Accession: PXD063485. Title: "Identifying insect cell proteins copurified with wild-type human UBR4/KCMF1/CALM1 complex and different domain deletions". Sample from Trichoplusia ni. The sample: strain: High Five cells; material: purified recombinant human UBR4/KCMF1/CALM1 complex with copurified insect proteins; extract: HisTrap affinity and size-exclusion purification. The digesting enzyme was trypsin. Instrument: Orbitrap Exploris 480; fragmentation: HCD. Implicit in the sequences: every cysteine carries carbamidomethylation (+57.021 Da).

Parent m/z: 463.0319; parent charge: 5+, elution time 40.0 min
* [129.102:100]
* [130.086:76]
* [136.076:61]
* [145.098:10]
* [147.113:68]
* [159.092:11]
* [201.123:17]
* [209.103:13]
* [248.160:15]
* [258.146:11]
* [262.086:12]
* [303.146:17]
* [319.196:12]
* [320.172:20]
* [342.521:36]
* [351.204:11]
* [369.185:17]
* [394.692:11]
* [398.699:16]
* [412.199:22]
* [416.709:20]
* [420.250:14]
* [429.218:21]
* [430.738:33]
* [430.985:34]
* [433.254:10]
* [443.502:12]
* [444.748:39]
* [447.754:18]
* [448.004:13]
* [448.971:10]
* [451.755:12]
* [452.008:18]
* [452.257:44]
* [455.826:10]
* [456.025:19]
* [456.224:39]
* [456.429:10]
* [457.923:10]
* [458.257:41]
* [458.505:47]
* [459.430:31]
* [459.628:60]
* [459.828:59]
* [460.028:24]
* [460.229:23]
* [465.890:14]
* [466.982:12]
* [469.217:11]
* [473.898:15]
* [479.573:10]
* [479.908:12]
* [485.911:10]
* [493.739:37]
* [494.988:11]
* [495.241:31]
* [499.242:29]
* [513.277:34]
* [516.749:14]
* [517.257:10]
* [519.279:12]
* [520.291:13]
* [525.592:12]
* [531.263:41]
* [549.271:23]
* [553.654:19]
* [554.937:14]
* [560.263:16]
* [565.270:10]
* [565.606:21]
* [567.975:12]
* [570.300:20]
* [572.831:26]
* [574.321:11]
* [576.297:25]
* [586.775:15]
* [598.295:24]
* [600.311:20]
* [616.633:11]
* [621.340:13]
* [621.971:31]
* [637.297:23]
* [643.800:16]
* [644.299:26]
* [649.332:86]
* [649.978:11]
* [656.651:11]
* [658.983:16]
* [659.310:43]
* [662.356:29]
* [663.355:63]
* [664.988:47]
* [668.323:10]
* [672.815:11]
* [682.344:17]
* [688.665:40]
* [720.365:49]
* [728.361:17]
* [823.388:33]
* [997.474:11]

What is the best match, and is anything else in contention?
YRLSEAHEWNHNRVAEATK - near certain

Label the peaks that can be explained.
147.113  y1 +K
248.160  y2 +T
319.196  y3 +A
519.279  y5 +AE
444.748  y8++ +NRV
513.277  y9++ +H
342.521  y9+++
570.300  y10++ +N
531.263  y13+++ +HEW
554.937  y14+++ +A
320.172  b2 +YR
433.254  b3 +L
520.291  b4 +S
649.332  b5 +E
720.365  b6 +A
429.218  b7++ +H
493.739  b8++ +E
586.775  b9++ +W
643.800  b10++ +N
565.270  b13+++ +HNR
598.295  b14+++ +V
621.971  b15+++ +A
664.988  b16+++ +E
688.665  b17+++ +A
129.102  y1-H2O
130.086  y1-NH3
823.388  y14-NH3++
303.146  b2-NH3
621.340  a5
459.430  precursor-H2O^5
459.628  precursor-NH3^5
201.123  int. LS
209.103  int. AH
136.076  Y immonium
159.092  W immonium
459.828  precursor-NH3^5 isotope
460.028  precursor-NH3^5 2nd isotope
460.229  precursor-NH3^5 3rd isotope

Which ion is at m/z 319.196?
m/z 319.196 is due to y3, that is, the last 3 residues (ATK), charge 1+.

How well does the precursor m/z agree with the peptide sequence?
By calculation the m/z is 463.0324, which means an error of -1.0 ppm.

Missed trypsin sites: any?
It contains 2, located after R2 and R13.

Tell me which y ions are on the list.
y1, y2, y3, y5, y8, y9, y10, y13 and y14.